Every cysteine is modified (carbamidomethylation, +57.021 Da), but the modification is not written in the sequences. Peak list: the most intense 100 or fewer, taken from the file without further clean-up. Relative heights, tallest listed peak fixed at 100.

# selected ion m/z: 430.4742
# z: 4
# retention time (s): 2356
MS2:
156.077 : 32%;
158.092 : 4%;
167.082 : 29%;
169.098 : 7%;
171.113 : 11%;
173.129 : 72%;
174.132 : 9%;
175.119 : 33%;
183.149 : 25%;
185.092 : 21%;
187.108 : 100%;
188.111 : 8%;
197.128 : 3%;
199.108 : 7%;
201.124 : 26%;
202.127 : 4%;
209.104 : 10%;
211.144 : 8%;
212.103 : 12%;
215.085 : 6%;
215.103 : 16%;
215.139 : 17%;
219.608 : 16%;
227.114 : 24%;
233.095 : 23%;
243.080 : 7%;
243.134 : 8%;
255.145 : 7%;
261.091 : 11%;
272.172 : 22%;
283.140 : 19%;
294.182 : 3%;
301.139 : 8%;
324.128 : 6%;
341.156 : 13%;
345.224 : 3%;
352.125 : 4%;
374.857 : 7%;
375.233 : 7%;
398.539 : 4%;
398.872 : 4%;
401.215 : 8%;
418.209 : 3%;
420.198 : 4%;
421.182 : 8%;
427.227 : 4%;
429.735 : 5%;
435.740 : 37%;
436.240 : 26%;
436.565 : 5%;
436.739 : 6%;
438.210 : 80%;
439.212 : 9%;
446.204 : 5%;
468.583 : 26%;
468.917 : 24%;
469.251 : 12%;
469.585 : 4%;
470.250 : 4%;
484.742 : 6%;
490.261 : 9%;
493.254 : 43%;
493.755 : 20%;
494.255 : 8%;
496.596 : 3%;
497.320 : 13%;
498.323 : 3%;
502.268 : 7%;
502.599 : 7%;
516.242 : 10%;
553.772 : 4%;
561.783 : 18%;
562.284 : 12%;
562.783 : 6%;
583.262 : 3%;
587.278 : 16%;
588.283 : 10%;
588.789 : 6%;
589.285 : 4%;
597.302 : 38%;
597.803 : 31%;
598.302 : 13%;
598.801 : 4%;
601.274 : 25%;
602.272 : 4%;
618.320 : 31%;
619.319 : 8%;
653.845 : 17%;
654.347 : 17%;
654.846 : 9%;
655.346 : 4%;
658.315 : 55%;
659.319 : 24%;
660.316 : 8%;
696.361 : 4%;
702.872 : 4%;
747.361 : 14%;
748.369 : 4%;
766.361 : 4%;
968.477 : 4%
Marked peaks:
y1-NH3 158.092
y1 175.119
a2 187.108
a2 13C 188.111
b2 215.103
int. AHN[Deamidated] 324.128
y9+++ 374.857
y10+++ 398.539
y10+++ 13C 398.872
y7-NH3++ 427.227
y7++ 435.740
y7++ 13C 436.240
y7++ 13C2 436.739
y12+++ 468.583
y12+++ 13C 468.917
y12+++ 13C2 469.251
y12+++ 13C3 469.585
y8-NH3++ 484.742
y8++ 493.254
y8++ 13C 493.755
y8++ 13C2 494.255
y4 497.320
y4 13C 498.323
y13+++ 502.268
y13+++ 13C 502.599
y9++ 561.783
y9++ 13C 562.284
y9++ 13C2 562.783
y10++ 597.302
y10++ 13C 597.803
y10++ 13C2 598.302
y10++ 13C3 598.801
y11++ 653.845
y11++ 13C 654.347
y11++ 13C2 654.846
y11++ 13C3 655.346
y8-NH3 968.477
First choice: DVTPIAHN[Deamidated]GCRPPKR, probability 98%
Molecular formula: C72H119N25O22S
Backbone bonds with an ion: 9 of 14
From protein: Small ribosomal subunit protein uS11 (rpsK, Q5LW33)
Position in protein: 113-127
Taxon: Ruegeria pomeroyi
Neutral mass: 1717.868 Da
Stretches of unproven order: D1-V2, G9-R11, P12-K14

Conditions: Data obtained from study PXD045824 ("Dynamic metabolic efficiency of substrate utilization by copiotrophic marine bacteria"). The study's record names Alteromonas macleodii and Ruegeria pomeroyi DSS-3. Recorded for this sample: strain: DSS-3; material: cells; medium: acetate. Proteins were proteolysed with trypsin. Mass spectrometer used: Orbitrap Fusion.